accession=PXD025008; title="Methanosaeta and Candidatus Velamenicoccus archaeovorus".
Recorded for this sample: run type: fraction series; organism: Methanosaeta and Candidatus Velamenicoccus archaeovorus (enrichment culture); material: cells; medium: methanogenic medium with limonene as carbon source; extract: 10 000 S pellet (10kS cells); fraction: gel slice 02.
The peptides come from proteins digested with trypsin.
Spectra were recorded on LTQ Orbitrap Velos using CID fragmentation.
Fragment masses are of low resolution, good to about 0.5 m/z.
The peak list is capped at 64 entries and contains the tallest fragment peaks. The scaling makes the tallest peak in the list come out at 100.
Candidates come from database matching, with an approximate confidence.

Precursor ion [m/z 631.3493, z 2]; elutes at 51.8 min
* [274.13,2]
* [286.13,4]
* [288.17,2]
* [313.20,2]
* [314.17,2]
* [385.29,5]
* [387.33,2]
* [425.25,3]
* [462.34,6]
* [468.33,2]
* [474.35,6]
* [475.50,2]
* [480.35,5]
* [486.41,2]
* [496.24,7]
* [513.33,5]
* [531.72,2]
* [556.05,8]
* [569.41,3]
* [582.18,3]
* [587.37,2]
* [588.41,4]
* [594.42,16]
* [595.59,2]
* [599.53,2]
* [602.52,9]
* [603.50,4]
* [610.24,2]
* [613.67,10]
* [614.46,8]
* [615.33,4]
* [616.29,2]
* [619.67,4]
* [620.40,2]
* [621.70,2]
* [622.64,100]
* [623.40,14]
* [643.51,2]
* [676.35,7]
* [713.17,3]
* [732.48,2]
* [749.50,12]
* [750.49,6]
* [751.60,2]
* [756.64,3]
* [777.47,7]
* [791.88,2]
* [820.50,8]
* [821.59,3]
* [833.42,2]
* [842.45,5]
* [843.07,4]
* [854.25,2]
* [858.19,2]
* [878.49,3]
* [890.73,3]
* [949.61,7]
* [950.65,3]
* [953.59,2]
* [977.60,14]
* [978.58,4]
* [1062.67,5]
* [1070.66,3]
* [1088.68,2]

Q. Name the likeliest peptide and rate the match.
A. QAIEAFQSLVR
Confidence: firm, 99%
Alternatives: none

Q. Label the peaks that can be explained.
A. y2+ at 274.13 | y3+ at 387.33 | y4+ at 474.35 | y5+ at 602.52 | y6+ at 749.50 | y7+ at 820.50 | y8+ at 949.61 | y9+ at 1062.67 | b3+ at 313.20 | b5+ at 513.33 | b4-NH3+ at 425.25 | b5-NH3+ at 496.24 | b10-NH3+ at 1070.66 | p-H2O++ at 622.64 | y5+ isotope at 603.50 | y6+ isotope at 750.49 | y7+ isotope at 821.59 | y8+ isotope at 950.65

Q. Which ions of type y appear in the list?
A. y2, y3, y4, y5, y6, y7, y8 and y9.

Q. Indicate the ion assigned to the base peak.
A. m/z 622.64 is p-H2O++: the whole peptide after loss of water.

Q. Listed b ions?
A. b3 and b5.